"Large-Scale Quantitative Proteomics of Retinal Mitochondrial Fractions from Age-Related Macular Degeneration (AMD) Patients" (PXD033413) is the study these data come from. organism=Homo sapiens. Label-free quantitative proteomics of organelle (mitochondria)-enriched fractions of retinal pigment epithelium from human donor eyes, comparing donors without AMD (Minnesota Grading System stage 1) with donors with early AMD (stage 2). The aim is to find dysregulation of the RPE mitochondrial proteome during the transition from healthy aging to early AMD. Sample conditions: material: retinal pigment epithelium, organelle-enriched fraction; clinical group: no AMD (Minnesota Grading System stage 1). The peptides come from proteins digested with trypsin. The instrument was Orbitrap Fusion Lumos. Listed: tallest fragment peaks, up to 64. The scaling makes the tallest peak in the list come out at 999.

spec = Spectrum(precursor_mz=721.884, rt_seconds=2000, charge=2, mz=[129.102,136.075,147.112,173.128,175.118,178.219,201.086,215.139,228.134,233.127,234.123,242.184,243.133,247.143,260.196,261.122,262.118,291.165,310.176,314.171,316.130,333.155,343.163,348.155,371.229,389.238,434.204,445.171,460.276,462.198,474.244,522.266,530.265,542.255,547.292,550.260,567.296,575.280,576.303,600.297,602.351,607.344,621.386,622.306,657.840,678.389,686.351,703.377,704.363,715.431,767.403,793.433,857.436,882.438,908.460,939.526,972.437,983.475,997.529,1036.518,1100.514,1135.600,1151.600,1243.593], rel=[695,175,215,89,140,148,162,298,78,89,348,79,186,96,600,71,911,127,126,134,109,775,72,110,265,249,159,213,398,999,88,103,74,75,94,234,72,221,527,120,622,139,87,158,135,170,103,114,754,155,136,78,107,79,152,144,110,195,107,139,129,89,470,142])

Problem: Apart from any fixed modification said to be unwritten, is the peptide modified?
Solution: No modifications to list.

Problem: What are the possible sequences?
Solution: {"KYPDSHLPTLGSK": "99%"}

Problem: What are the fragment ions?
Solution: 129.102: y1-H2O, 602.351: y6, 576.303: y11++, 1151.600: y11, 147.112: y1, 136.075: Imm-Y, 715.431: y7, 939.526: y9, 657.840: y12++, 291.165: y3, 567.296: y11-H2O++